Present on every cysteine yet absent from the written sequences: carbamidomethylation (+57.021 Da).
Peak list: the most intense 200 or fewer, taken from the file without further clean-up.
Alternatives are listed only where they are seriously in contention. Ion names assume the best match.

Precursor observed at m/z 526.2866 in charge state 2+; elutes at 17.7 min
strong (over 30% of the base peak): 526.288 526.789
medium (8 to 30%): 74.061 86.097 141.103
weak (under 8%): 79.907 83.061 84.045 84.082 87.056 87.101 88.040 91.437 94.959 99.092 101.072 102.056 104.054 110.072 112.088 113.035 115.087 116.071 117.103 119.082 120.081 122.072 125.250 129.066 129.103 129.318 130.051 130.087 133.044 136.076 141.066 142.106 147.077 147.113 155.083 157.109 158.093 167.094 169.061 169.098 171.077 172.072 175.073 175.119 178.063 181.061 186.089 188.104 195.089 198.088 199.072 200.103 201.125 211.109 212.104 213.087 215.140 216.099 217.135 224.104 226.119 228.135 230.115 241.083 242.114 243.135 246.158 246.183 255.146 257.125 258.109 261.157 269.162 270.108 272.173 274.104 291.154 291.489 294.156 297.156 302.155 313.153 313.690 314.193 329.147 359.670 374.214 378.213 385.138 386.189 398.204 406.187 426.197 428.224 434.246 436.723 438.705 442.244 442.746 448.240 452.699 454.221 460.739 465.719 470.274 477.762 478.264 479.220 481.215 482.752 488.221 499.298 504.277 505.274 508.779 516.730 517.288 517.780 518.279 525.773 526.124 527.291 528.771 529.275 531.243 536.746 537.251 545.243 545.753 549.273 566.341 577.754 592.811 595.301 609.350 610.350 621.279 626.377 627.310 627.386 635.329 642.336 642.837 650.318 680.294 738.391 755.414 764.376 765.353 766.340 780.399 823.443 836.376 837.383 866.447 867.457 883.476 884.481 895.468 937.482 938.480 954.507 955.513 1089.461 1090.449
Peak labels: 526.288 -> precursor²⁺; 526.789 -> precursor²⁺ 13C; 74.061 -> imm T; 141.103 -> a2; 626.377 -> y5; 169.098 -> b2; 527.291 -> precursor²⁺ 13C2; 84.045 -> imm E-H2O; 517.780 -> precursor-NH3²⁺; 226.119 -> b3; 477.762 -> y9²⁺; 609.350 -> y5-NH3; 297.156 -> b4; 313.690 -> y5²⁺; 175.119 -> y1; 442.244 -> y8²⁺; 426.197 -> b5; 518.279 -> precursor-NH3²⁺ 13C; 272.173 -> y2; 883.476 -> y8; 517.288 -> precursor-H2O²⁺; 258.109 -> internal GAE; 478.264 -> y9²⁺ 13C; 112.088 -> imm R-NH3; 866.447 -> y8-NH3; 954.507 -> y9; 269.162 -> a4; 610.350 -> y5-NH3 13C; 738.391 -> y6-NH3; 158.093 -> y1-NH3; 780.399 -> b8; 884.481 -> y8 13C; 102.056 -> imm E; 398.204 -> a5; 755.414 -> y6; 937.482 -> y9-NH3; 157.109 -> y1-H2O; 955.513 -> y9 13C; 442.746 -> y8²⁺ 13C; 314.193 -> y5²⁺ 13C; 378.213 -> y6²⁺; 329.147 -> internal AGAE; 142.106 -> a2 13C; 867.457 -> y8-NH3 13C; 200.103 -> internal AGA; 627.386 -> y5 13C; 255.146 -> y2-NH3
Peptide: PAGAEPTRPR
P(correct): 0.99
PTMs: none; Chemical formula: C44H74N16O14; Calculated monoisotopic mass: 1050.5570 Da; Intensity explained: 59%; Backbone bonds with an ion: 7 of 9; Cleavage: one end was not made by the enzyme

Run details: The origin of the sample is Mus musculus. Peptides were produced with trypsin as the protease. Fragmentation: HCD; instrument: Q Exactive.